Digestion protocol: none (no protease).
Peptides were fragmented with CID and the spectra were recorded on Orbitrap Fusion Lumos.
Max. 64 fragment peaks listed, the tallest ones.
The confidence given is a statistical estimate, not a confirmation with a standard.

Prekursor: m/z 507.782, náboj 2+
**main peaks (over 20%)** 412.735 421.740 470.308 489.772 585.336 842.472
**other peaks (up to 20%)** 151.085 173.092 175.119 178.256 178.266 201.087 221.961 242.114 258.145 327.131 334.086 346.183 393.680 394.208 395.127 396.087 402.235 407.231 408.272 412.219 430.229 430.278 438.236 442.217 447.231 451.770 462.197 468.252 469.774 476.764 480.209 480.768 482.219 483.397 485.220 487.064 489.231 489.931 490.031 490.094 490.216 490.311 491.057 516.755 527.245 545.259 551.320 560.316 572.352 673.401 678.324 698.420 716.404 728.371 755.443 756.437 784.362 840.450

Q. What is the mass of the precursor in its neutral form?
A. Applying (m/z − 1.00728) × 2 yields 1013.549 Da.

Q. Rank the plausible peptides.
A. {"ATSGIDPVVR": "99%"}

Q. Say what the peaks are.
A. y1+ (175.12); y4+ (470.31); y5+ (585.34); y6+ (698.42); y7+ (755.44); y8+ (842.47); y8++ (421.74); b2+ (173.09); b5+ (430.23); b6+ (545.26); b9+ (840.45); y8-H2O++ (412.74); b3-H2O+ (242.11); b5-H2O+ (412.22); b6-H2O+ (527.25); a5+ (402.24); int. SGI (258.15)